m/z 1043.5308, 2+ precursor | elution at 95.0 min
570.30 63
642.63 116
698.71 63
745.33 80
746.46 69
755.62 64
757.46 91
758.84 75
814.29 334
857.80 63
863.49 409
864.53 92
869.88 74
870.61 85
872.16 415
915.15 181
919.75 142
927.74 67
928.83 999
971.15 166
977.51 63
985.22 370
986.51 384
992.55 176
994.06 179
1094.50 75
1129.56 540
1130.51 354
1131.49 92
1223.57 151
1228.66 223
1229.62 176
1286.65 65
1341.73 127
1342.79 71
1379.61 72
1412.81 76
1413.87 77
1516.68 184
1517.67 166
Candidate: DDGGDLTALVHERHPELLV
Reliability: 99%
Mods: none
Elemental formula: C90H144N26O31
Calculated mass: 2085.0491 Da
Explained intensity: 74%
Backbone bonds with an ion: 12 of 18
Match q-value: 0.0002
Protein match: Adenosylhomocysteinase (pi047, O13639)
Order not fixed by the main ion series: D2-D5, P15-L18
Fragment matches:
570.30 63 y5
642.63 116 ?
698.71 63 ?
745.33 80 b8
746.46 69 ?
755.62 64 ?
757.46 91 y13++
758.84 75 b14++
814.29 334 y14++
857.80 63 ?
863.49 409 y7
864.53 92 y7 iso1
869.88 74 ?
870.61 85 ?
872.16 415 ?
915.15 181 ?
919.75 142 ?
927.74 67 ?
928.83 999 y17++ or b17++
971.15 166 ?
977.51 63 ?
985.22 370 b18++
986.51 384 y18++
992.55 176 y8
994.06 179 ?
1094.50 75 b11
1129.56 540 y9
1130.51 354 y9 iso1
1131.49 92 ?
1223.57 151 b12
1228.66 223 y10
1229.62 176 y10 iso1
1286.65 65 ?
1341.73 127 y11
1342.79 71 y11 iso1
1379.61 72 b13
1412.81 76 y12
1413.87 77 y12 iso1
1516.68 184 b14
1517.67 166 b14 iso1

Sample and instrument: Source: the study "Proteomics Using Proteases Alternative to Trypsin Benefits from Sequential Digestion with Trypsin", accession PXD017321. The sample was sourced from Schizosaccharomyces pombe OY26. The study compares proteases alternative to trypsin (elastase, AspN, GluC, chymotrypsin, proteinase K), alone or in sequential digestion with trypsin, for protein identification and sequence coverage in fission yeast whole cell lysates. The runs deposited here are replicate digests of one lysate with AspN or GluC. Sample conditions: strain: oy26; material: whole cell lysate; extract: in-gel digest with AspN. enzyme=Asp-N. Fragmentation: CID; instrument: LTQ Orbitrap Elite. The fragment scans are low resolution (about ±0.5 m/z).